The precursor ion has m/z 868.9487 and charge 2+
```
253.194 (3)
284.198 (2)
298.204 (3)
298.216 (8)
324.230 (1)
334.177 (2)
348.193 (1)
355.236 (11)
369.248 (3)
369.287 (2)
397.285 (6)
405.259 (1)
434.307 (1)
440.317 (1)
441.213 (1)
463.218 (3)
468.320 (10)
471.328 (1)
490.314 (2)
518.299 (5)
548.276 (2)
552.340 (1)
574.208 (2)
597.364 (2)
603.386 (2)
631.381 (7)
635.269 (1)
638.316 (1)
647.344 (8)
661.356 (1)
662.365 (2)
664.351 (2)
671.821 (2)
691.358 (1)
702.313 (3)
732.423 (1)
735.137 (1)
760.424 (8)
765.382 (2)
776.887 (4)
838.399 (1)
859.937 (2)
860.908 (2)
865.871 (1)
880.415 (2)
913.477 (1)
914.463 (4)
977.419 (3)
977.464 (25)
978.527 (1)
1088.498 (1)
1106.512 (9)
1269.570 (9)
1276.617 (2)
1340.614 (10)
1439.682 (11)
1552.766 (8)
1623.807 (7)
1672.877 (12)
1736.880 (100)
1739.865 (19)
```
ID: IAIVAYEPDDM[Oxidation]VKEK
Confidence in the match: 99%
Not ruled out: none found
PTMs: oxidation on M11
Elemental formula: C77H125N17O26S
Calculated mass: 1735.8702 Da
Bonds covered: 9 of 14
Observed mass: 1735.883 Da
Residues the ladder does not order: D10-K15
Peaks accounted for: 1736.880 precursor; 977.464 y8; 1439.682 y12; 355.236 AIVA internal; 468.320 b5; 1340.614 y11; 1269.570 y10; 1106.512 y9; 760.424 b7; 1552.766 y13; 298.216 b3; 1623.807 y14; 631.381 b6; 397.285 b4; 776.887 y13(2+); 702.313 PDDM[Oxidation]VK internal; 463.218 VAYE internal; 369.287 a4; 859.937 precursor-H2O(2+); 284.198 AIV internal; 1276.617 y11-CH4SO; 603.386 a6; 334.177 VAY internal; 880.415 y7; 765.382 y6; 1088.498 y9-H2O

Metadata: The proteins had been digested by trypsin. Source instrument: timsTOF Pro.